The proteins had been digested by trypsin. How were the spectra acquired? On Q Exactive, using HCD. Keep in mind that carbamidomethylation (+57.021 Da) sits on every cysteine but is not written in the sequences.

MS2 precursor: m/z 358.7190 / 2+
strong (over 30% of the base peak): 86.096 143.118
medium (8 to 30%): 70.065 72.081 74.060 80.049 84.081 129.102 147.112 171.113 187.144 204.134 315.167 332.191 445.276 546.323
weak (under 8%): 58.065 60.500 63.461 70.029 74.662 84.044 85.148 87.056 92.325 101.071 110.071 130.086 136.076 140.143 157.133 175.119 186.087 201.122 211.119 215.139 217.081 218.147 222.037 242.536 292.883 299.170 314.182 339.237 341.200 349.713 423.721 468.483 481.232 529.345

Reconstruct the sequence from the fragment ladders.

With m/z 358.7190 and charge 2+, the precursor has a neutral mass of 715.423 Da.

We read the y series from the C-terminus, starting from water plus a proton (19.018):
y1 147.112: +128.094 = K
y2 204.134: +57.022 = G
y3 332.191: +128.057 = Q
y4 445.276: +113.085 = L/I
y5 546.323: +101.047 = T
From the last y ion up to MH+: 170.11 = a gap, perhaps A + V, or G + L/I

Combined: {170.11}TLQGK. These steps give only the mass of each gap. Read L as L or I.

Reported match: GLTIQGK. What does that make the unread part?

- GL: calculated 170.106, observed 170.11
Calculated mass 715.423 Da; observed 715.423 Da.

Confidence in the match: 98%
Peak assignments:
74.060	immonium T
84.044	immonium Q-17
84.081	immonium K-17
86.096	immonium L/I
101.071	immonium Q
129.102	y1-18
130.086	y1-17
143.118	a2
147.112	y1
171.113	b2
186.087	QG internal
187.144	LT-28 internal
204.134	y2
215.139	LT internal
299.170	IQG internal
314.182	y3-18
315.167	y3-17
332.191	y3
349.713	precursor-18(2+)
445.276	y4
546.323	y5